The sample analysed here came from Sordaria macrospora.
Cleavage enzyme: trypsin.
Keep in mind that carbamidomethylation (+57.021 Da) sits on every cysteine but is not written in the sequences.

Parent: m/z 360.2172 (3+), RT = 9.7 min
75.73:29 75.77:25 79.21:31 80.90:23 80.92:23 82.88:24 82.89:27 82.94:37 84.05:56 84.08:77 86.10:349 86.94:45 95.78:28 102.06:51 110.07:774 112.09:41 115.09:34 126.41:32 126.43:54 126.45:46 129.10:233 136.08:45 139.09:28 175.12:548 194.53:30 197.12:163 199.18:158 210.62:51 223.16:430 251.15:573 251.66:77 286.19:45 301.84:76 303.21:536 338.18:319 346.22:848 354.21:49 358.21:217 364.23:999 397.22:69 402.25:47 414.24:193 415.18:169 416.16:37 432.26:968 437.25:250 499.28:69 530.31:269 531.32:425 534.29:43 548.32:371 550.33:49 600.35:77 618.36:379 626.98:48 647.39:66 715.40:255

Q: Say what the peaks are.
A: 84.05: E-18 immonium, 84.08: K-17 immonium, 86.10: L/I immonium, 102.06: E immonium, 110.07: H immonium, 112.09: R-17 immonium, 175.12: y1, 223.16: a2, 251.15: b2, 286.19: y2-17, 303.21: y2, 346.22: b3-18, 354.21: prec-18^3+, 358.21: y6^2+, 364.23: b3, 414.24: y3-18, 432.26: y3, 530.31: b5-18, 531.32: y4, 548.32: b5, 600.35: y5-18, 618.36: y5, 647.39: b6, 715.40: y6

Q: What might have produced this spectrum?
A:
1. HILPSVEKR (0.99)

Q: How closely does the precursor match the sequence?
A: m/z calculated: 360.2171. Resulting error: +0.3 ppm.

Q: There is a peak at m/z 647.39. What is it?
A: m/z 647.39: b6, the first 6 residues (HILPSV), charge 1+.

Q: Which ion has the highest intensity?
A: The annotation at m/z 364.23 is b3, which stands for the first 3 residues (HIL), charge 1+.

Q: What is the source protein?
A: Uncharacterized protein (SMACR_05004, A0A8S9A2P0), residues 202 to 210.